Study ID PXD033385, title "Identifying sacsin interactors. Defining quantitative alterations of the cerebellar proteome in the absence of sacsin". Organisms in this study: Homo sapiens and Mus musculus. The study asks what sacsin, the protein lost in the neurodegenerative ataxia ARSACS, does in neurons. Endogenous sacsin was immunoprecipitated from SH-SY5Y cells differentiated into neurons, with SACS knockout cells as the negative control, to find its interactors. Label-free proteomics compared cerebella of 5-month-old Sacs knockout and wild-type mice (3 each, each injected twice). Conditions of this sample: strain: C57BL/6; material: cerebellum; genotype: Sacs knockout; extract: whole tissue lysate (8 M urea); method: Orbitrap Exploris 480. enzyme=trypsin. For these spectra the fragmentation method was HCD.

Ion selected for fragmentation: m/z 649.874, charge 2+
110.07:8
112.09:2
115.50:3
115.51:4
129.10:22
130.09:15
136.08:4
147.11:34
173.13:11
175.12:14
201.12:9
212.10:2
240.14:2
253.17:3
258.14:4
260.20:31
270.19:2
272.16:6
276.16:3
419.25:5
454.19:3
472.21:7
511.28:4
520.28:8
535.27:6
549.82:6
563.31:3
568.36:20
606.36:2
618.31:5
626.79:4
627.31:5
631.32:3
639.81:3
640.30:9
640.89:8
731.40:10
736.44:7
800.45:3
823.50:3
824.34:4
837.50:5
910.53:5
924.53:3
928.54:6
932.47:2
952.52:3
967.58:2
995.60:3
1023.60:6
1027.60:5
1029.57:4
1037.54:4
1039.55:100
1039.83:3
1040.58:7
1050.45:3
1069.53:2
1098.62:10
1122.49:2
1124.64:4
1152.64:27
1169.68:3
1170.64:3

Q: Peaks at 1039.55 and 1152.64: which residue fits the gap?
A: Delta = 113.09; match: leucine or isoleucine (L/I) (residue mass 113.08).

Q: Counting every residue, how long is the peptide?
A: Its length is 12 residues.

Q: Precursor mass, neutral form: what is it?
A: 1297.733 Da. Working: subtract the proton mass 1.00728 from the m/z, then multiply by 2.

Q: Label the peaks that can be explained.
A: {"y1 +K": 147.11, "y2 +I": 260.20, "y5 +TSD": 563.31, "y7 +PA": 731.40, "y10 +QGL": 1029.57, "b2 +IR": 270.19, "b5 +QGL": 568.36, "b7 +PA": 736.44, "b8 +T": 837.50, "b8 2+": 419.25, "b9 +S": 924.53, "b10 +D": 1039.55, "b10 2+": 520.28, "b11 +I": 1152.64, "y1-H2O": 129.10, "y1-NH3": 130.09, "b2-NH3": 253.17, "b10-H2O 2+": 511.28, "a11": 1124.64, "R-NH3 immonium": 112.09}

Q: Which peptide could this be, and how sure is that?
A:
1. IRQGLPATSDIK	0.99